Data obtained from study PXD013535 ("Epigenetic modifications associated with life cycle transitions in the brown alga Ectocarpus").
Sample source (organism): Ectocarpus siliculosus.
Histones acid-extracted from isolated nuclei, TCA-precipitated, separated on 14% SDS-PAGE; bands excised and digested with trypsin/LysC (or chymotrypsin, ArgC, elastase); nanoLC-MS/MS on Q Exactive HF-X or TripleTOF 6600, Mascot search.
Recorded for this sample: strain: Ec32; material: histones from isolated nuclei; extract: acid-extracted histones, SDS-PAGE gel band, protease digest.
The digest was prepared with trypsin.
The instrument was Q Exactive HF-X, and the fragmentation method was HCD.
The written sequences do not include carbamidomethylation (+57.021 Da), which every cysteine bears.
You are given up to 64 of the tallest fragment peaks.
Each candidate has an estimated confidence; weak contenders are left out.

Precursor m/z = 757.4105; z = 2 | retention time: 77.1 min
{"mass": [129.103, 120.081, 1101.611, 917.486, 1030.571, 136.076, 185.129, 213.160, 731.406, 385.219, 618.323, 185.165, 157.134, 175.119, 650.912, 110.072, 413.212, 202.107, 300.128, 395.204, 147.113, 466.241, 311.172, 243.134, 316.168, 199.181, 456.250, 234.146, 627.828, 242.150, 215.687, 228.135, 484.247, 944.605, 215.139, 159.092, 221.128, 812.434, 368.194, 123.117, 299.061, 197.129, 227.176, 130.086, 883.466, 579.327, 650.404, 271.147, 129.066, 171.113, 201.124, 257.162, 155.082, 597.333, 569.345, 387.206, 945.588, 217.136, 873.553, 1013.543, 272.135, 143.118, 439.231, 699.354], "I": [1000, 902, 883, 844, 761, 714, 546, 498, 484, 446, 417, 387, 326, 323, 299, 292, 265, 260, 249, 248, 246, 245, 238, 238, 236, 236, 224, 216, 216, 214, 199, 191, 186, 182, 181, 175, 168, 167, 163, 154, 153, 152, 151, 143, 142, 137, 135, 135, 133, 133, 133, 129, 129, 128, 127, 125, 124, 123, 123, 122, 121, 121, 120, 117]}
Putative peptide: GAGGGLALWLRQDTV
Chance of being right: 0.99
Formula: C67H108N20O20 | Calculated monoisotopic mass: 1512.8049 Da | Share of listed intensity explained: 37% | Protein: Plastid lipid-associated protein/fibrillin conserved domain-containing protein (Esi_0177_0019, D7FN82) | Protein positions: 232-246 | Observed mass: 1512.806 Da | Order taken from the database: G1-A2, R11-V15
Explained peaks:
b2	129.066
Imm-W	159.092
y2-H2O	201.124
int(GGL)	228.135
int(GLA)	242.150
a5	272.135
b5	300.128
a6	385.219
b6-H2O	395.204
b6	413.212
b7-H2O	466.241
b7	484.247
a8	569.345
b8-H2O	579.327
b8	597.333
y5	618.323
y6	731.406
y7	917.486
y8-NH3	1013.543
y8	1030.571
y9	1101.611